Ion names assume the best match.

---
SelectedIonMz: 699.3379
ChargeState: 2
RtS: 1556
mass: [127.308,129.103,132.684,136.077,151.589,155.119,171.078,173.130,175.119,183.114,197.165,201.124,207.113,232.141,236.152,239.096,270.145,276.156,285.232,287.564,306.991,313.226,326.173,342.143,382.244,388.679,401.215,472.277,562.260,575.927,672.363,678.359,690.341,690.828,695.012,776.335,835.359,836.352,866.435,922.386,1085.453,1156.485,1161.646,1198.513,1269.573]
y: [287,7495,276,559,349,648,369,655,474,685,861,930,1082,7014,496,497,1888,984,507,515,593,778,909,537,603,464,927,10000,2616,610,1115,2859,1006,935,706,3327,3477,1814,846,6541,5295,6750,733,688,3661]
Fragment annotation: y1 +R 175.119 | y2 +G 232.141 | y6 562.260 | y9 +GSE 835.359 | y10 +S 922.386 | y11 +Y 1085.453 | y12 +A 1156.485 | y13 +L 1269.573 | b3 +KLA 313.226 | a3 285.232 | precursor-NH3++ 690.828 | Imm-Y 136.077
Proposed peptide: KLAYSGSESGADGR
Reliability: 0.99
Calculated monoisotopic mass: 1396.6583 Da | Error: +2.1 ppm | Matched intensity: 46% | Bond coverage: 8 of 13 | Protein's organism: Homo sapiens | Order not shown by the fragments: G6-E8, S9-D12

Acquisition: Species sampled: Homo sapiens. The proteins had been digested by trypsin. Peptide fragmentation: HCD.